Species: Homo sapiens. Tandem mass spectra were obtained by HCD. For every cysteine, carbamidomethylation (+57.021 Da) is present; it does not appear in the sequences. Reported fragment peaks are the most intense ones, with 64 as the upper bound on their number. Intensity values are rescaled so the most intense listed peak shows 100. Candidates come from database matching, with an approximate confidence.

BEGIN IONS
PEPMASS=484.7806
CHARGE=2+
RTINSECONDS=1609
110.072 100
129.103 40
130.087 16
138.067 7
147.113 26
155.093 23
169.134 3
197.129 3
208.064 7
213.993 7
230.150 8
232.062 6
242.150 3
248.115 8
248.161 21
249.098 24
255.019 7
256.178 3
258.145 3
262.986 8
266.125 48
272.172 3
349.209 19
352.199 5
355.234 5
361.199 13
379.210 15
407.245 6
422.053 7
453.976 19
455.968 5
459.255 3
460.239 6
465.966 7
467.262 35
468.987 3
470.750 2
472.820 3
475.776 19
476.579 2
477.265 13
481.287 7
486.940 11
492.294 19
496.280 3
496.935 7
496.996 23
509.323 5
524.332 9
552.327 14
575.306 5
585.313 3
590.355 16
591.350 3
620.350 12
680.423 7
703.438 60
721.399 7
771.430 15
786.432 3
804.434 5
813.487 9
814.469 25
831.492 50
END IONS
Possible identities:
1. HQLLQTTK (0.99)
Mods: none | Share of listed intensity explained: 68% | Cleavages seen: 7 of 7 | Protein match: Thioredoxin domain-containing protein 9 (TXNDC9, O14530) | Species: Homo sapiens | Measured neutral mass: 967.547 Da | Residues whose order the peaks leave open: none
Ion assignments:
  110.072 immonium H
  129.103 y1-H2O
  130.087 y1-NH3
  147.113 y1
  230.150 y2-H2O
  242.150 int. QL
  248.115 b2-H2O
  248.161 y2
  249.098 b2-NH3
  266.125 b2
  349.209 y3
  352.199 b6-H2O^2+
  355.234 int. QLL
  361.199 b6^2+
  379.210 b3
  407.245 y7-H2O^2+
  459.255 y4-H2O
  460.239 y4-NH3
  475.776 parent-H2O^2+
  477.265 y4
  492.294 b4
  590.355 y5
  620.350 b5
  703.438 y6
  721.399 b6
  804.434 b7-H2O
  813.487 y7-H2O
  814.469 y7-NH3
  831.492 y7